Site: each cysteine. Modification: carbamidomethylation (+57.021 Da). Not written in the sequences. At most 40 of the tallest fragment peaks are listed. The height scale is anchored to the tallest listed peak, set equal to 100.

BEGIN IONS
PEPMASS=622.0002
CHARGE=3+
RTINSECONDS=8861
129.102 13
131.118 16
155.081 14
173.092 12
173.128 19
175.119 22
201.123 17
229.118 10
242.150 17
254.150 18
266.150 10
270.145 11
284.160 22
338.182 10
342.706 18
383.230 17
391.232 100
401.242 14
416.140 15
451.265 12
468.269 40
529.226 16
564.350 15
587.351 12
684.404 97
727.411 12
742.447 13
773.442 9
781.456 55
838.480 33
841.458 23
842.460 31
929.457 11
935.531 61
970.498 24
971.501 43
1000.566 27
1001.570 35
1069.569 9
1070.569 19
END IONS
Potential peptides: {"LSTVLGGGEDPGPPAEIVR": "very likely"}
Elemental formula: C81H134N22O28 | Theoretical neutral mass: 1862.9738 Da | Mass error: +2.7 ppm | Intensity explained: 58% | Bonds covered: 8 of 18 | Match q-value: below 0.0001 | Neutral mass: 1862.979 Da
Peak assignments: y1 (175.119) | y5 (587.351) | y6 (684.404) | y6++ (342.706) | y7 (781.456) | y7++ (391.232) | y8 (838.480) | y9 (935.531) | y9++ (468.269) | b2 (201.123) | b4 (401.242) | b10 (929.457) | b3-H2O (284.160) | b4-H2O (383.230) | a2 (173.128) | int. PG (155.081) | int. PPA (266.150)

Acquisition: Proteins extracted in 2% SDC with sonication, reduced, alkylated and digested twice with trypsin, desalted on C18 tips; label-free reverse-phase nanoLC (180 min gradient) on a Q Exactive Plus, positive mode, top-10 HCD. Recorded for this sample: organism: Synechococcus; treatment: cyanophage infection. Enzyme: trypsin. Fragmentation | HCD.